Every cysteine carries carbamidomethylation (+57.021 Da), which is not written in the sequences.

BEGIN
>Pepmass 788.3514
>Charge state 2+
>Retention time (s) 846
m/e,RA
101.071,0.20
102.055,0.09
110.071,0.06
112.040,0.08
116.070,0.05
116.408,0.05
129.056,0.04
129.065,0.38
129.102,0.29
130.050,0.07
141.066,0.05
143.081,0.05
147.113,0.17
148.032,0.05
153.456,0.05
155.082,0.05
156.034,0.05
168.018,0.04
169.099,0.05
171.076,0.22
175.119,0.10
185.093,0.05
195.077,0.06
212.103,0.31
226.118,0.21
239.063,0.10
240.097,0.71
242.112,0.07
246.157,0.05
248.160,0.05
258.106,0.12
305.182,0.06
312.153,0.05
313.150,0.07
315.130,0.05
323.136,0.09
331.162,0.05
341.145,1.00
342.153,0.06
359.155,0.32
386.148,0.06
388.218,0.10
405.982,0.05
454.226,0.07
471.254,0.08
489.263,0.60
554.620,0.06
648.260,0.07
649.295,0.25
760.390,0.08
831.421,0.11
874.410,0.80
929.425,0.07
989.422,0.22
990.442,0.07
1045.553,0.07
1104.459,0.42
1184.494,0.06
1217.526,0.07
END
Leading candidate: (ac)-SQTIDDPQCPSGTK
Match confidence: 0.99
Molecular formula: C63H102N18O27S
Mass error: -0.0 ppm
Protein match: Collagen alpha-1(IV) chain (COL4A1, P02462)
Protein positions: 1452-1465
Order not fixed by the main ion series: P7-Q8
Fragment annotation: 341.145 is b3-H2O, 874.410 is y8, 240.097 is b2-H2O, 489.263 is y5, 1104.459 is y10, 359.155 is b3, 129.102 is y1-H2O, 649.295 is y6, 989.422 is y9, 226.118 is internal PQ, 101.071 is Q immonium, 147.113 is y1, 258.106 is b2, 102.055 is a1, 471.254 is y5-H2O, 130.050 is b1, 242.112 is internal PSG, 454.226 is b4-H2O, 1217.526 is y11, 1184.494 is b10, 305.182 is y3, 386.148 is internal PQC, 248.160 is y2, 331.162 is a3, 185.093 is internal PS

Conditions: The sample under study is from Homo sapiens. Brain homogenized in SDS buffer, ultracentrifuged; pellet solubilized in formic acid; reduced, alkylated, trypsin digested; ERLIC (amine column) fractionation into ~26 fractions; nano C18 LC on Q Exactive, data-dependent HCD top10. Conditions of this sample: run type: fraction series; material: post-mortem brain tissue; clinical group: dementia; fraction: ERLIC fraction 17. MS2 fragmentation method: HCD.